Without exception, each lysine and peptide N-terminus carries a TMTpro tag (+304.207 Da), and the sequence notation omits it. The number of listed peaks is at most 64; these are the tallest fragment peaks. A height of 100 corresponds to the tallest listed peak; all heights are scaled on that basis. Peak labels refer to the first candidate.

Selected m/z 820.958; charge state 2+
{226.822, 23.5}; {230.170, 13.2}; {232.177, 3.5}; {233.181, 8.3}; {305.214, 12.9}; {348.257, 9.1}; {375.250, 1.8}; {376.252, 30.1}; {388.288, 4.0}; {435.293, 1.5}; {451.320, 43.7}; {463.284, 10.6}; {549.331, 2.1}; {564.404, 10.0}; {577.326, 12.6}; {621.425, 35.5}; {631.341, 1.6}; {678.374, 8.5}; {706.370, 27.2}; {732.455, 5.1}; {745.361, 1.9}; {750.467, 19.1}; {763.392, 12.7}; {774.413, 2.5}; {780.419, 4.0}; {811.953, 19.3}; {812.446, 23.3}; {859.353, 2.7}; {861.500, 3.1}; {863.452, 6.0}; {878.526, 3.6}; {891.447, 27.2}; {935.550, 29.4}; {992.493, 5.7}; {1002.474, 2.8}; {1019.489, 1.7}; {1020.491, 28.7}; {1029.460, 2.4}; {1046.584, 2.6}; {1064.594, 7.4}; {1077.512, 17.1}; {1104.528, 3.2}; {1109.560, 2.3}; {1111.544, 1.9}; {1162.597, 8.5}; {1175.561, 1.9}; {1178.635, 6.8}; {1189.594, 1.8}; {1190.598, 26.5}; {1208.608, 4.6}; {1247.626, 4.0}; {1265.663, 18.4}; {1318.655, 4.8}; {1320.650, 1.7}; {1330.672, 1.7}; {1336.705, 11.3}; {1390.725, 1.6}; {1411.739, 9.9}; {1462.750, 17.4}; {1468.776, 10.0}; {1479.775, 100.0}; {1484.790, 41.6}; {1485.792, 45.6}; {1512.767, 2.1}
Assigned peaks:
451.320	y1
621.425	y3
376.252	b1
935.550	y6
1020.491	b7
706.370	b4
891.447	b6
1190.598	b9
812.446	parent-17(2+)
811.953	parent-18(2+)
750.467	y4
1265.663	y9
1077.512	b8
305.214	tag ion
763.392	b5
577.326	b3
463.284	b2
564.404	y2
348.257	a1
1162.597	a9
678.374	a4
1064.594	y7
1178.635	y8
863.452	a6
992.493	a7
732.455	y4-18
878.526	y5
861.500	y5-17
1002.474	b7-18
1046.584	y7-18
549.331	a3
435.293	a2
Proposed peptide: ASNEGQEGLK 0.99
PTMs: only the fixed ones
Intensity explained: 58%
Source protein: Enoyl-CoA hydratase/isomerase family protein (Bd3579, Q6MHG6)
Order not shown by the fragments: none

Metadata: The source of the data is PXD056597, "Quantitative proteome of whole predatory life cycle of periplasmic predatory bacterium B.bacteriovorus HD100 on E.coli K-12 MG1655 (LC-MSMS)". Species sampled: Bdellovibrio bacteriovorus HD100. The sample: strain: HD100 and K-12 MG1655; material: cell pellet; genotype: wild type; medium: Ca/HEPES buffer. Proteins were cut into peptides with trypsin. Analysis was carried out on Orbitrap Fusion Lumos.